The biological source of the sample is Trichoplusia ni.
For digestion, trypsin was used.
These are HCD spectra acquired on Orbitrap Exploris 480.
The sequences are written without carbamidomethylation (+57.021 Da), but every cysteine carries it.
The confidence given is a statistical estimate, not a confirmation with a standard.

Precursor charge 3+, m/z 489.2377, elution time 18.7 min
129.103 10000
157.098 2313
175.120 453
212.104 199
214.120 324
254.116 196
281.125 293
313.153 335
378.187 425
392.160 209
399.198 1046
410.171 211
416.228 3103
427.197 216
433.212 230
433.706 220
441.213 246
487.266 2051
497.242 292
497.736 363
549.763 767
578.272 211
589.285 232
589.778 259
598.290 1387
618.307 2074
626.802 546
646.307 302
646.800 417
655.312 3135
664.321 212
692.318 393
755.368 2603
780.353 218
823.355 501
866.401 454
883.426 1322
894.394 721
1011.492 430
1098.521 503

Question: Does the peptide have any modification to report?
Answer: No, none.

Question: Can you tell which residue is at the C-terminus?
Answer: Arginine [R].

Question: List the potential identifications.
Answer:
* GVGGPSQQHMAPGSR (confidence 0.99)

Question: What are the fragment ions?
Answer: 129.10 a2; 157.10 b2; 175.12 y1; 212.10 internal-GGP; 214.12 b3; 313.15 internal-PSQ; 378.19 y7++; 399.20 y4-NH3; 416.23 y4; 433.21 y8-H2O++; 433.71 y8-NH3++; 441.21 internal-PSQQ; 487.27 y5; 497.24 y9-H2O++; 497.74 y9-NH3++; 549.76 y10++; 578.27 internal-PSQQH; 589.29 y11-H2O++; 589.78 y11-NH3++; 598.29 y11++; 618.31 y6; 626.80 y12++; 646.31 b14++; 646.80 y13-NH3++; 655.31 y13++; 755.37 y7; 866.40 y8-NH3; 883.43 y8; 1011.49 y9; 1098.52 y10

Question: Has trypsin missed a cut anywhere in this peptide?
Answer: It has none.

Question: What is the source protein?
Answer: Sm protein B (LOC113493298, A0A7E5VFK0), residues 129 to 143.